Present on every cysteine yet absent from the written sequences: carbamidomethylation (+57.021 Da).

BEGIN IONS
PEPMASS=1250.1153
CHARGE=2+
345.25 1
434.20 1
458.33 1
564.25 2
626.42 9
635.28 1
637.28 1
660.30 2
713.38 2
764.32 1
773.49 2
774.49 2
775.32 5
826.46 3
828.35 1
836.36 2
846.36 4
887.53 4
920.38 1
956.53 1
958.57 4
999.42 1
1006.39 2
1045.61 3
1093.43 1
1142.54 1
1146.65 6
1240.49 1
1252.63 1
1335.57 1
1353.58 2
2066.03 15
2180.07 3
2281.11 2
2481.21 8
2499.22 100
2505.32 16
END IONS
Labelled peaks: 345.25 -> y3; 458.33 -> y4; 626.42 -> y6; 773.49 -> y7; 887.53 -> y8; 958.57 -> y9; 1045.61 -> y10; 1146.65 -> y11; 2066.03 -> y19; 2180.07 -> y20; 2281.11 -> y21; 434.20 -> b4; 660.30 -> b6; 775.32 -> b7; 846.36 -> b8; 1006.39 -> b9; 1093.43 -> b10; 1240.49 -> b11; 1353.58 -> b12; 828.35 -> b8-18; 1335.57 -> b12-18; 2499.22 -> precursor
Proposed sequence: AFTNPEDACSFITSANFPALVVK (0.99)
Modifications: only the fixed ones; Calculated monoisotopic mass: 2498.2152 Da; Precursor mass error: +0.4 ppm; Intensity explained: 80%; Bonds covered: 17 of 22; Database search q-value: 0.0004; Protein match: Trifunctional purine biosynthetic protein adenosine-3 (Gart, Q64737); Taxon: Mus musculus; Measured neutral mass: 2498.216 Da; Stretches of unproven order: A1-F2, P5-E6, P18-A19, V21-K23

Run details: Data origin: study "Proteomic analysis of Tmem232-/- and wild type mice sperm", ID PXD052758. Species sampled: Mus musculus. Recorded for this sample: material: sperm from caudal epididymis; time: 8 weeks old; multiplexed genotypes: Tmem232 knockout and wild type. Digestion: trypsin. Spectra were acquired on timsTOF Pro. Multiply charged fragments may be listed at their singly charged m/z, since the data were charge-deconvoluted.